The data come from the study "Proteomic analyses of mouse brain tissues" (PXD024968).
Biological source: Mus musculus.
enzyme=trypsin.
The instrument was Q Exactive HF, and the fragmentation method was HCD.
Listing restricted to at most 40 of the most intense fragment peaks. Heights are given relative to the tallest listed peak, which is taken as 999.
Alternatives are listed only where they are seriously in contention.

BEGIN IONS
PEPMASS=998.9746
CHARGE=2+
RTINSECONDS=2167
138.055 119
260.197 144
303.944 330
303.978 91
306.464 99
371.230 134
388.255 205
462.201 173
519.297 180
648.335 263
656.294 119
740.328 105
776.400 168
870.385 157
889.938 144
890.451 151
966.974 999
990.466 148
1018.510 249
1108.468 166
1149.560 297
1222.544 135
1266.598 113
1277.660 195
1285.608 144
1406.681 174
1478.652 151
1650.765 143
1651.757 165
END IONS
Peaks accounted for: 260.197: y2 +LK; 388.255: y3 +Q; 519.297: y4 +M; 648.335: y5 +E; 776.400: y6 +Q; 1018.510: y8 +EL; 1149.560: y9 +M; 1277.660: y10 +K; 1406.681: y11 +E; 1650.765: y13 +DE; 889.938: y14++ +K; 462.201: b4; 1108.468: b9; 1478.652: b12 +LQE; 371.230: y3-NH3; 1285.608: b11-CH4SO; 966.974: precursor-CH4SO++; 990.466: precursor-NH3++; 1651.757: y13 M+1
First choice: AM(ox)KDEEKMELQEMQLK, probability 99%
Formula: C82H141N21O30S3 | Calculated monoisotopic mass: 1995.9315 Da | Intensity explained: 75% | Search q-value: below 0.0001 | Source protein: Tropomyosin beta chain (Tpm2, P58774) | Protein positions: 134-149 | Observed mass: 1995.935 Da